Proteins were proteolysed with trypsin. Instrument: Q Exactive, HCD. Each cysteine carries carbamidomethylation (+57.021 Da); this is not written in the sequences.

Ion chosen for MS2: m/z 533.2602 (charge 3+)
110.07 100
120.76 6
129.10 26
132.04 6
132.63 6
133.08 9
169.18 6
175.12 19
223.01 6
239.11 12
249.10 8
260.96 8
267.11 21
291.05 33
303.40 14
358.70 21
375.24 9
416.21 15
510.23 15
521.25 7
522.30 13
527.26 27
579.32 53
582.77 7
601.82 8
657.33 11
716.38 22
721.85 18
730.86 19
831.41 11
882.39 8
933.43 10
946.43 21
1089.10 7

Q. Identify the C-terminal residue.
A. Arginine [R].

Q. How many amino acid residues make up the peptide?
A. It contains 13 residues.

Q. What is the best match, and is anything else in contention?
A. HEEKKDDHGFISR
Conf.: secure, 99%

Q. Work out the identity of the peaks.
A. 110.07 = imm H; 579.32 = y(5); 527.26 = prec-H2O^3+; 716.38 = y(6); 267.11 = b(2); 946.43 = y(8); 358.70 = y(6)^2+; 730.86 = y(12)^2+; 175.12 = y(1); 721.85 = y(12)-H2O^2+; 416.21 = y(7)^2+; 510.23 = b(8)^2+; 522.30 = y(4); 239.11 = a(2); 831.41 = y(7); 657.33 = y(11)-H2O^2+; 375.24 = y(3); 601.82 = y(10)^2+; 882.39 = b(7); 249.10 = b(2)-H2O

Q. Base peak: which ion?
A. The m/z 110.07 peak is imm H, meaning the immonium ion of histidine.

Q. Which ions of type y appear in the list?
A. y1, y3, y4, y5, y6, y7, y8, y10 and y12.

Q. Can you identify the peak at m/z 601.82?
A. m/z 601.82 is assigned as y(10)^2+, that is, the last 10 residues (KKDDHGFISR), charge 2+.